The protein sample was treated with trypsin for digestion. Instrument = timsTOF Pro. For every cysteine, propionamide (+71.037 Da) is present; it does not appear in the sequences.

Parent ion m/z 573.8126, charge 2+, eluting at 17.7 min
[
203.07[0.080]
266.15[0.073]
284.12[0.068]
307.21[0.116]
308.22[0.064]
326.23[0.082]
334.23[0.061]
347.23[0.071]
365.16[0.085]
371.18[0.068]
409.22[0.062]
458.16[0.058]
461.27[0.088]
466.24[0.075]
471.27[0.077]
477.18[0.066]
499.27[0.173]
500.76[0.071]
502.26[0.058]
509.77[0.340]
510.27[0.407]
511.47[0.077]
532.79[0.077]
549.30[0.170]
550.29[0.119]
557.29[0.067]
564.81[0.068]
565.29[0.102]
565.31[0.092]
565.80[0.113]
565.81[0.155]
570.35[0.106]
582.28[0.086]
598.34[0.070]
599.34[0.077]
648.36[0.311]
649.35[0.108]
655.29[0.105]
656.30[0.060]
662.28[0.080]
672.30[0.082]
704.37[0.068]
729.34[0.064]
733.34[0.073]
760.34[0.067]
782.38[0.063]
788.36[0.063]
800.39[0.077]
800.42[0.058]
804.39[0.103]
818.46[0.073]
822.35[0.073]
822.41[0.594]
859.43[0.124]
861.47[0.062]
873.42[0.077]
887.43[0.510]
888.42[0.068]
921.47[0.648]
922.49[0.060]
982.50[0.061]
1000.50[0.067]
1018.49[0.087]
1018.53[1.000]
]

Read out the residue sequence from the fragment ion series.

With a charge of 2+, the precursor at m/z 573.8126 amounts to 1145.611 Da as a neutral molecule.

The y series goes from the C-terminus, and its starting value is water plus a proton (19.018):
y 347.23: +328.21 = residues not identified by this step
y 549.30: +202.07 = perhaps A + M, or D + S (order unknown)
y 648.36: +99.06 = V
y 822.41: +174.05 = C(+71.04)
y 921.47: +99.06 = V
y 1018.53: +97.06 = P
Spacing between the final y ion and MH+: 128.09 = K

b series | from N-terminus | start H+ (1.007):
b 499.27: +498.26 = residues not identified by this step
b 598.34: +99.07 = V
b 800.39: +202.05 = perhaps D + S (order unknown)
b 887.43: +87.04 = S
b 1000.50: +113.07 = L/I
Delta mass, final b ion to full peptide (MH+ minus water): 128.11 = K

Sequence with mass gaps: KPVCV<gap 202.05>SLK. Leu and Ile weigh the same, so both are written L.

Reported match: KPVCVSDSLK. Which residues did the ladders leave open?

- SD: calculated 202.059, observed 202.05
Peptide mass: 1145.611 Da (calculated).

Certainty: confident, 99%
Labelled peaks: 307.21 -> b3-H2O | 347.23 -> y3 | 371.18 -> int PVC | 499.27 -> b4 | 500.76 -> b9^2+ | 509.77 -> y9^2+ | 510.27 -> y9^2+ iso1 | 549.30 -> y5 | 564.81 -> prec-H2O^2+ | 565.29 -> prec-NH3^2+ | 565.31 -> prec-H2O^2+ iso1 | 565.80 -> prec-NH3^2+ iso1 | 570.35 -> a5 | 598.34 -> b5 | 648.36 -> y6 | 782.38 -> b7-H2O | 800.39 -> b7 | 804.39 -> y7-H2O | 822.41 -> y7 | 887.43 -> b8 | 921.47 -> y8 | 982.50 -> b9-H2O | 1000.50 -> b9 | 1018.53 -> y9